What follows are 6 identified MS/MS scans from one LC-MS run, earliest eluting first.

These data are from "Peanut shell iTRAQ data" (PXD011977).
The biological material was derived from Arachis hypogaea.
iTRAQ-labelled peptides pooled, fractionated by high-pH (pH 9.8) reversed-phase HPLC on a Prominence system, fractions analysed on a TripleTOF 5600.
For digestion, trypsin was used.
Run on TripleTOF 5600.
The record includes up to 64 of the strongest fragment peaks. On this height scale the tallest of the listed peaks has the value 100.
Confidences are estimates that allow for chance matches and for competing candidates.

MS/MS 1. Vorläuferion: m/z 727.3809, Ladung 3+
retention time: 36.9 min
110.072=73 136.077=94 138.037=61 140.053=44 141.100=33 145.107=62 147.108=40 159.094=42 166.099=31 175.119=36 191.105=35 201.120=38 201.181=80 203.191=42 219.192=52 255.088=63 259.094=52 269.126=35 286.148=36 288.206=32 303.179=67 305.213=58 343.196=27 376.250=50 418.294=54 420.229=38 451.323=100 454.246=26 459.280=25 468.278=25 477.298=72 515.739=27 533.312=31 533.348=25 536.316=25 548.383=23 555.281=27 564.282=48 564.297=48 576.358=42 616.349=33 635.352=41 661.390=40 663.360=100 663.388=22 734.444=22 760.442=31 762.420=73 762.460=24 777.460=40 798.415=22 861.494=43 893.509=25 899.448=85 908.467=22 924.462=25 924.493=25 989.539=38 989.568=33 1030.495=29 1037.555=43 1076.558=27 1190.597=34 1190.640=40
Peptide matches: {"[iTRAQ8plex]-SDGVVVEGGSPDLQTLFR": "high"}
Modified residues: an iTRAQ 8-plex tag on the N-terminus | Backbone bonds with an ion: 10 of 17 | Precursor neutral mass: 2179.121 Da | Order not shown by the fragments: S1-G3, P11-D12, L13-Q14, T15-F17
Fragment matches:
ion	m/z
y1	175.119
tag ion	305.213
y4	536.316
b3	564.297
b4	663.360
y6-NH3	760.442
b5	762.420
y6	777.460
b6	861.494
y8	989.539
y9	1076.558
y11	1190.597

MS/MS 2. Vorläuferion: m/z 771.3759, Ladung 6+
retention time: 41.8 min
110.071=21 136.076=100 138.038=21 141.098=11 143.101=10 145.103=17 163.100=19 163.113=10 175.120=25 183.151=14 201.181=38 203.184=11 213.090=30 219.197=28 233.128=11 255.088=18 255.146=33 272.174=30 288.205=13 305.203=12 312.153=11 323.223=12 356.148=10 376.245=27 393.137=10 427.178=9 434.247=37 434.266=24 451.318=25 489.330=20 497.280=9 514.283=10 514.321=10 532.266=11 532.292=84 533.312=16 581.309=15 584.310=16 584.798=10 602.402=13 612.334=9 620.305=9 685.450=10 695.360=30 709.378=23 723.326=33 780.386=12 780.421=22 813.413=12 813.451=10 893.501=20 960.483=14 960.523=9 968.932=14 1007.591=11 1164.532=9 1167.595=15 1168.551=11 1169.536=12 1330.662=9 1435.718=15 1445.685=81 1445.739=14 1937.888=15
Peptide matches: {"[iTRAQ8plex]-EADRIYDYDVYNDLGNPDVDNSLARPILGGSSEYPYPR": "fairly high"}
Modified residues: an iTRAQ 8-plex tag on the N-terminus | Backbone bonds with an ion: 10 of 37 | Precursor neutral mass: 4622.212 Da | Order not shown by the fragments: A2-D7, V10-D13, L14-R25, P26-E33, P35-Y36
Fragment matches:
ion	m/z
immonium Y	136.076
y1	175.120
y2-NH3	255.146
y2	272.174
b1	434.247
y4	532.292
b7^2	584.310
y5	695.360
b13^2	968.932
b7	1167.595
b8	1330.662
y13	1435.718
b9	1445.685

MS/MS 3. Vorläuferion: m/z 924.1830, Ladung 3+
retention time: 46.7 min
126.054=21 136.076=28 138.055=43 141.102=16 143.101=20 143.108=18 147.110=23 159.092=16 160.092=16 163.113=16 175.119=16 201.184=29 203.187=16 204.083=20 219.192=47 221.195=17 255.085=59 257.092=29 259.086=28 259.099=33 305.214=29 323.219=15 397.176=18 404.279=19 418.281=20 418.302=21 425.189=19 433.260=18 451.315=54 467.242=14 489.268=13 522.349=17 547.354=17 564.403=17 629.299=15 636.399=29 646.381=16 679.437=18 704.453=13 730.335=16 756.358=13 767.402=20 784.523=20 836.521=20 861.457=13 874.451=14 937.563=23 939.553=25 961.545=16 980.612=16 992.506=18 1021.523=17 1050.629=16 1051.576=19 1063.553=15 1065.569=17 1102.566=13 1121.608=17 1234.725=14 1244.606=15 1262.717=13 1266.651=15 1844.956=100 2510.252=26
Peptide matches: {"[iTRAQ8plex]-QLYLIDAIDENGAITSIGQK[iTRAQ8plex]": "fairly high"}
Modified residues: an iTRAQ 8-plex tag on the N-terminus and an iTRAQ 8-plex tag on K20 | Backbone bonds with an ion: 6 of 19 | Precursor neutral mass: 2769.527 Da | Order not shown by the fragments: Q1-D6, A7-I8, D9-I14, S16-I17, G18-Q19
Fragment matches:
ion	m/z
immonium Y	136.076
tag ion	305.214
y1	451.315
y3	636.399
y5	836.521
y6	937.563
b6	1050.629
b8	1234.725

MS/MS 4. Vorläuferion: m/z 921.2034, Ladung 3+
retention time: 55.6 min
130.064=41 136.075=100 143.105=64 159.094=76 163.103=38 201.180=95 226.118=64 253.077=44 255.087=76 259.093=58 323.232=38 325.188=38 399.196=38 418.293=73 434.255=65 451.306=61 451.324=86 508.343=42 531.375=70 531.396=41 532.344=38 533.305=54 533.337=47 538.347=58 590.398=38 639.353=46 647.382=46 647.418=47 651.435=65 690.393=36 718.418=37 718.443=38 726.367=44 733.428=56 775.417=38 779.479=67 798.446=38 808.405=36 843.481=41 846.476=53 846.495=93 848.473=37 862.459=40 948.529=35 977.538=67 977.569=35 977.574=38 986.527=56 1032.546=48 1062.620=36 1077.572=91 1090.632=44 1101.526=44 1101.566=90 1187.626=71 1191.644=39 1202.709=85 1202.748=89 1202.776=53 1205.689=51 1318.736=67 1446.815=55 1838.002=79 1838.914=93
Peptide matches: {"[iTRAQ8plex]-GTLAAQMIDLQLPQVVQSLK[iTRAQ8plex]": "high"}
Modified residues: an iTRAQ 8-plex tag on the N-terminus and an iTRAQ 8-plex tag on K20 | Backbone bonds with an ion: 10 of 19 | Precursor neutral mass: 2760.588 Da | Order not shown by the fragments: G1-A5, D9-L10, P13-V16, S18-L19
Fragment matches:
ion	m/z
PQV internal	325.188
y1	451.324
y3	651.435
b5	718.443
y4	779.479
b6	846.495
b7	977.538
b8	1090.632
b9-H2O	1187.626
y8	1202.748
b10	1318.736
b11	1446.815

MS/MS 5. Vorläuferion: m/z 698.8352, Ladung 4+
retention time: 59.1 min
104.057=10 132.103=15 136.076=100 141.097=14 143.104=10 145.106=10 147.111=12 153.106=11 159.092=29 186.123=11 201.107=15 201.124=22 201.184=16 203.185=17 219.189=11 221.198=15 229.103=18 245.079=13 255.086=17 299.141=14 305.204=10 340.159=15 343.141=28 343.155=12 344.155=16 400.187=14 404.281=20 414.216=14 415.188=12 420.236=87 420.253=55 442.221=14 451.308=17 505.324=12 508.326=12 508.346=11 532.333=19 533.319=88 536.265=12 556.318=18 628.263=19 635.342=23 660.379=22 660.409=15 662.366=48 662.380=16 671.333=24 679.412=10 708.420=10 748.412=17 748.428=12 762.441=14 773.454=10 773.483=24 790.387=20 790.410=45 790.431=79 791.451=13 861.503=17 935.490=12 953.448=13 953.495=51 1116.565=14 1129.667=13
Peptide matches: {"[iTRAQ8plex]-DIEQYYSTQIDEMPMNVADLI": "fairly high"}
Modified residues: an iTRAQ 8-plex tag on the N-terminus | Backbone bonds with an ion: 7 of 20 | Precursor neutral mass: 2791.312 Da | Order not shown by the fragments: S7-L20
Fragment matches:
ion	m/z
y1	132.103
immonium Y	136.076
NVAD internal	400.187
b1	420.236
a2	505.324
b2	533.319
b3	662.366
a4	762.441
b4	790.431
b5-H2O	935.490
b5	953.495
b6	1116.565

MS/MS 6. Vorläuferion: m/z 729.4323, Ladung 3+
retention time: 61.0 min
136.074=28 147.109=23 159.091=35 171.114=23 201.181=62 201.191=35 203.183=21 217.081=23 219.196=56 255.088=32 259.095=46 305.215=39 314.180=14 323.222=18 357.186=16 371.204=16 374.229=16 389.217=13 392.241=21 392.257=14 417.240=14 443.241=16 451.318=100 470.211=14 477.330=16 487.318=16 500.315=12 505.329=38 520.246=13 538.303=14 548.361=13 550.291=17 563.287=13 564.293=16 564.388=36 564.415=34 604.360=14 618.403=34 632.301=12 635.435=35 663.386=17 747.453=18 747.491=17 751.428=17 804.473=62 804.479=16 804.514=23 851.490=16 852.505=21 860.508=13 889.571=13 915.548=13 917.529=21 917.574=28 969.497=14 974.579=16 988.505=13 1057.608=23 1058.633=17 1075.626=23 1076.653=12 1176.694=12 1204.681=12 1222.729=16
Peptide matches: {"[iTRAQ8plex]-SIIEGIGTFISEAIK[iTRAQ8plex]": "high"}
Modified residues: an iTRAQ 8-plex tag on the N-terminus and an iTRAQ 8-plex tag on K15 | Backbone bonds with an ion: 10 of 14 | Precursor neutral mass: 2185.275 Da | Order not shown by the fragments: F9-E12, A13-I14
Fragment matches:
ion	m/z
y4-NH3^2	374.229
b1	392.241
y1	451.318
a2	477.330
b2-H2O	487.318
b2	505.329
b3	618.403
y3	635.435
b4	747.453
b5	804.479
b6	917.574
b7	974.579
b8-H2O	1057.608
b8	1075.626
b9-H2O	1204.681